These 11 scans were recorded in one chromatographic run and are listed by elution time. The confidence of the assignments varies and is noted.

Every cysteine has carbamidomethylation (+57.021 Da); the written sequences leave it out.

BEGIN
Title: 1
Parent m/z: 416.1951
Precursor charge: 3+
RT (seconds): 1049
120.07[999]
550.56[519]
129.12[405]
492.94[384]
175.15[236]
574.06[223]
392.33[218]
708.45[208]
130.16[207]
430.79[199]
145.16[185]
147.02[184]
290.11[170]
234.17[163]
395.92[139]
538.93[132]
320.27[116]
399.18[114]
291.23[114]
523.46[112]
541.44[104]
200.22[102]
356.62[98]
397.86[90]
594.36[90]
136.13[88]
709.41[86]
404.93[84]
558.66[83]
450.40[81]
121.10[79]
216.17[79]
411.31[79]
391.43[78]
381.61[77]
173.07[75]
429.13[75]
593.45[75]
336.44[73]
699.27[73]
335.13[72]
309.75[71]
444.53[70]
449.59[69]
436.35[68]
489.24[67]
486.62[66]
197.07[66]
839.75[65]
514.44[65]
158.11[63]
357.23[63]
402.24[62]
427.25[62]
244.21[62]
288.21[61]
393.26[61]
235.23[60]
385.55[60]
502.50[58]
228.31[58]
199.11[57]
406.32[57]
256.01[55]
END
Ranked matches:
1. FDGRTYDTGSK 0.90
Labelled peaks: 147.02 -> y1, 234.17 -> y2, 392.33 -> y4, 492.94 -> y9++, 550.56 -> y10++, 320.27 -> b3, 129.12 -> y1-H2O, 216.17 -> y2-H2O, 120.07 -> immonium F, 136.13 -> immonium Y, 393.26 -> y4 iso1

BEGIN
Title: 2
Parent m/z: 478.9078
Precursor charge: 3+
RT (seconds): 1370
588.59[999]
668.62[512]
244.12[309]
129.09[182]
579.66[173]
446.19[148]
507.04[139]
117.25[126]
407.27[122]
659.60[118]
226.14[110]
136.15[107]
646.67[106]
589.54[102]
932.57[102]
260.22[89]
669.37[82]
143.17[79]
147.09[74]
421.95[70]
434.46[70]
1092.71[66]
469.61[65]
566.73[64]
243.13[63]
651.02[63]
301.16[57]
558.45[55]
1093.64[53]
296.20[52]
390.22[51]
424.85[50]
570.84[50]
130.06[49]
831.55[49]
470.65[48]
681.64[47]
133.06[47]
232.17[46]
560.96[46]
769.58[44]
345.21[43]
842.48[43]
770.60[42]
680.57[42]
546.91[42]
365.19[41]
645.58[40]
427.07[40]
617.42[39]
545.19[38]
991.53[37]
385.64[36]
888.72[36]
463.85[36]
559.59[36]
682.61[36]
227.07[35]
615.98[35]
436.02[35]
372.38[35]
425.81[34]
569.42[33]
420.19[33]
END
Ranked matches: unknown

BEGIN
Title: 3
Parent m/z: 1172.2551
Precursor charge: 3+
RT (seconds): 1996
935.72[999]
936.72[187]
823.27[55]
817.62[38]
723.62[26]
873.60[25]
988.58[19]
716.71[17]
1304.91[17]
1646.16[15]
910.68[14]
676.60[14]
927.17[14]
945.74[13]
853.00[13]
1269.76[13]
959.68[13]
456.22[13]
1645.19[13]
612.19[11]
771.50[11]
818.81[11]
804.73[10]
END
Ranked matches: unknown

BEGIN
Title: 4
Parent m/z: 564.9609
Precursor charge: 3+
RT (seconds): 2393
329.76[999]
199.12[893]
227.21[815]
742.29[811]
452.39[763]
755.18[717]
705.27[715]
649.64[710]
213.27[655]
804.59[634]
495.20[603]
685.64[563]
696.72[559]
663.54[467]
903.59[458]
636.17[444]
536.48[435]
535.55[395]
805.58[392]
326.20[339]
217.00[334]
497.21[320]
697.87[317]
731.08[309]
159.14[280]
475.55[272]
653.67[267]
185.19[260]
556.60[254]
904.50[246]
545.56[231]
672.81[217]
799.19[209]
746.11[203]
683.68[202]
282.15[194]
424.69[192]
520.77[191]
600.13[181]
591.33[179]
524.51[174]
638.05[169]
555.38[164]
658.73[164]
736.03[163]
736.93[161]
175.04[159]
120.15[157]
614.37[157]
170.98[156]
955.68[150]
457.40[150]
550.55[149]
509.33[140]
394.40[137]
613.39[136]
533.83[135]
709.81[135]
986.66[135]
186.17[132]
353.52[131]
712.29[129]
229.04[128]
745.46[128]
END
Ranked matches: not identified

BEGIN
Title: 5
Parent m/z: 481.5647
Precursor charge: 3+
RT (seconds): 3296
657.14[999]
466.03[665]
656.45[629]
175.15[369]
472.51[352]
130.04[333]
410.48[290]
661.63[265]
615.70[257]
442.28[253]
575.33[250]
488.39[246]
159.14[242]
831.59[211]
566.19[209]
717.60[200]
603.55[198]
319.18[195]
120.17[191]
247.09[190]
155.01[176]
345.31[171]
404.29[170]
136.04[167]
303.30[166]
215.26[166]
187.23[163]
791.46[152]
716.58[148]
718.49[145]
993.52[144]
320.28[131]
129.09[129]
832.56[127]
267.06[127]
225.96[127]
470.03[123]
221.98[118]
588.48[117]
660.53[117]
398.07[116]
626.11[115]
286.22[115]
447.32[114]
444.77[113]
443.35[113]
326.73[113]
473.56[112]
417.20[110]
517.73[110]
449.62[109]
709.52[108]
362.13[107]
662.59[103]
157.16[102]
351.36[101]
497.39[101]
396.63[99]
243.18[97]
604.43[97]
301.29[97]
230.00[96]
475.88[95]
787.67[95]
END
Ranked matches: not identified

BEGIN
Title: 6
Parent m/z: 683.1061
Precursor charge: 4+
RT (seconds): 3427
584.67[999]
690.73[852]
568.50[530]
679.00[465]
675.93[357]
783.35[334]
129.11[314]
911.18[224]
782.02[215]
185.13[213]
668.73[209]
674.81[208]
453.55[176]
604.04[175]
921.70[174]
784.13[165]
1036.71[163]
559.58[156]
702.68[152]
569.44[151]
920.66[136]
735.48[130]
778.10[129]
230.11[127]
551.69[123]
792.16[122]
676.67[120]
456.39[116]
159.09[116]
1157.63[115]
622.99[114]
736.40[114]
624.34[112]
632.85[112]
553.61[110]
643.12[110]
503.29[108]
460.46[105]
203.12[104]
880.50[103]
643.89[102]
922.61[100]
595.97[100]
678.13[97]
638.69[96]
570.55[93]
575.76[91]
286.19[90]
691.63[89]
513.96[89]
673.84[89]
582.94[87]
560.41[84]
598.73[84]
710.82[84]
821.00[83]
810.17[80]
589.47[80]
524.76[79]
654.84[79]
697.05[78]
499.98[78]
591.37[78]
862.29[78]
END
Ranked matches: none found

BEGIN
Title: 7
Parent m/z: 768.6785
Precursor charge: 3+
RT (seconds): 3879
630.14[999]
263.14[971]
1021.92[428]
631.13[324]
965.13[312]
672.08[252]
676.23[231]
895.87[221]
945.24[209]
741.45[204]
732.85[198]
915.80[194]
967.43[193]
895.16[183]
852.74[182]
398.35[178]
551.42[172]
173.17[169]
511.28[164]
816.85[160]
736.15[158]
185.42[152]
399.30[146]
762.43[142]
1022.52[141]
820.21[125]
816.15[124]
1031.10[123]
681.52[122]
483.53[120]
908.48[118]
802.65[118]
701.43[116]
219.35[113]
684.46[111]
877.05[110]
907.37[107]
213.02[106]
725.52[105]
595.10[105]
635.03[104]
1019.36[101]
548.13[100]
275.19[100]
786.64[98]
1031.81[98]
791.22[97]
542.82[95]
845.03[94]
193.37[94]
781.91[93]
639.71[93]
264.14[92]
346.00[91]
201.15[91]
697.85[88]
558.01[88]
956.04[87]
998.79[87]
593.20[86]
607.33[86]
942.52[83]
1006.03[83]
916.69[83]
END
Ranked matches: none found

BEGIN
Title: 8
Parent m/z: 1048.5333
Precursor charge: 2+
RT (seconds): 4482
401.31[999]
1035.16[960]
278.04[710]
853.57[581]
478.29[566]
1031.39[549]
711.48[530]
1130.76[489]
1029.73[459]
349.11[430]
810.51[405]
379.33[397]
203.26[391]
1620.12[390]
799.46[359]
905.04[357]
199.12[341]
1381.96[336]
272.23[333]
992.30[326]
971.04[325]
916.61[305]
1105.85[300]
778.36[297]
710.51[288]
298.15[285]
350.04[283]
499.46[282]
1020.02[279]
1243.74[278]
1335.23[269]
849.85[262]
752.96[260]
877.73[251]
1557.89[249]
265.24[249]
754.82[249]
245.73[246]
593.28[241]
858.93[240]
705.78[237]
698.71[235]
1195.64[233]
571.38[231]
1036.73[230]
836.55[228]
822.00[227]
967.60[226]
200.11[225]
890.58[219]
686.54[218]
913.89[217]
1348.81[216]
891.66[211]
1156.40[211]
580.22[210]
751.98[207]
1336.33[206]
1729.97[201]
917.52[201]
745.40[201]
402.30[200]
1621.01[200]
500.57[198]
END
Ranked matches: unidentified

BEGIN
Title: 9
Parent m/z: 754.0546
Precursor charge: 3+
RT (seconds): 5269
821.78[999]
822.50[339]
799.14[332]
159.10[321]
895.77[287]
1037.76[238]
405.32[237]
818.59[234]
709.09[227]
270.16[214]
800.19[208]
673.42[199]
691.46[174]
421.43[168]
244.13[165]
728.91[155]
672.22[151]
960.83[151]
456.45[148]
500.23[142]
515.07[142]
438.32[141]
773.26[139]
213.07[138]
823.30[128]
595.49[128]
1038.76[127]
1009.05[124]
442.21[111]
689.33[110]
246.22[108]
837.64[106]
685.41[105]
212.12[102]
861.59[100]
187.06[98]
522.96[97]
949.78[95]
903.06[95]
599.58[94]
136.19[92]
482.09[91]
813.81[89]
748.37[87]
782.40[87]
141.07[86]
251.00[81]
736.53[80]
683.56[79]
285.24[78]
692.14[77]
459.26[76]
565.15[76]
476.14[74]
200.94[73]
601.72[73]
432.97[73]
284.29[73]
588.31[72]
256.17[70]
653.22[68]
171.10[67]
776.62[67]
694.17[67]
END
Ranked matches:
1. SVGPDYPSADGLINDLRTLEK 0.80
Labelled peaks: 773.26 -> y14++, 821.78 -> y15++, 903.06 -> y16++, 960.83 -> y17++, 1009.05 -> y18++, 1037.76 -> y19++, 692.14 -> y19+++, 187.06 -> b2, 244.13 -> b3, 171.10 -> b4++, 799.14 -> b16-H2O++, 159.10 -> a2, 748.37 -> precursor-H2O+++, 136.19 -> immonium Y

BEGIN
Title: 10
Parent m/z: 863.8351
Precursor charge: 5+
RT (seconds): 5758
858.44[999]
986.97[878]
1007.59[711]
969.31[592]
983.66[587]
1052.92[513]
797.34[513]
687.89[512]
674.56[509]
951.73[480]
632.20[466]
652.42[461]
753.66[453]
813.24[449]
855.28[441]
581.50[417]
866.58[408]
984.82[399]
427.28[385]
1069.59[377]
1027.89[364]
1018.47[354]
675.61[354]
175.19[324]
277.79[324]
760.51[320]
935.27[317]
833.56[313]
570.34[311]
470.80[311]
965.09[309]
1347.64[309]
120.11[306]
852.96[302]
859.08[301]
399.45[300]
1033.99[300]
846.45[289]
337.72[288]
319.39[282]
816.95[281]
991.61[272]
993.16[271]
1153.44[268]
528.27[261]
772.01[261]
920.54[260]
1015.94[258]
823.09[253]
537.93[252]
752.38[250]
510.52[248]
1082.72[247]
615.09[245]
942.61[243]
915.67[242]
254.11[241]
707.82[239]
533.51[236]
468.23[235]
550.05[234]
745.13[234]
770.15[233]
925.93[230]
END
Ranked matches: no peptide assigned

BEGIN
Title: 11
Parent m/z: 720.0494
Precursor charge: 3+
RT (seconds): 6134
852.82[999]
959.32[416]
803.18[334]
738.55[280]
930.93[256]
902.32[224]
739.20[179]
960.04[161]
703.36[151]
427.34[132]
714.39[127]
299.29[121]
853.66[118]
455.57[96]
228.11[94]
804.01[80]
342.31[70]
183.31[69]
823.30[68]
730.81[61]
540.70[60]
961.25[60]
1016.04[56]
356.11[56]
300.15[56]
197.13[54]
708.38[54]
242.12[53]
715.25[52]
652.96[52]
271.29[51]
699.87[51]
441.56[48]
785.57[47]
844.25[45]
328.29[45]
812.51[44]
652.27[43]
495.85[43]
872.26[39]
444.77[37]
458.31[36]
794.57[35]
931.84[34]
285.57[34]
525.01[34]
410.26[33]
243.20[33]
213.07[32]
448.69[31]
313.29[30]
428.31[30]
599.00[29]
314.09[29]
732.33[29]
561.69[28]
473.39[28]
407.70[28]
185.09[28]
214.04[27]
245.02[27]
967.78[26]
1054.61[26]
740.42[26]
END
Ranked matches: unassigned

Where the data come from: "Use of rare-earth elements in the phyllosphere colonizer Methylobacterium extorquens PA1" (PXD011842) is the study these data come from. Species of origin: Methylorubrum extorquens PA1. The sample: strain: PA1; material: bacterial cells. Digestion enzyme: trypsin. Setup: Orbitrap Fusion, HCD. Fragment tolerance: 0.5 m/z.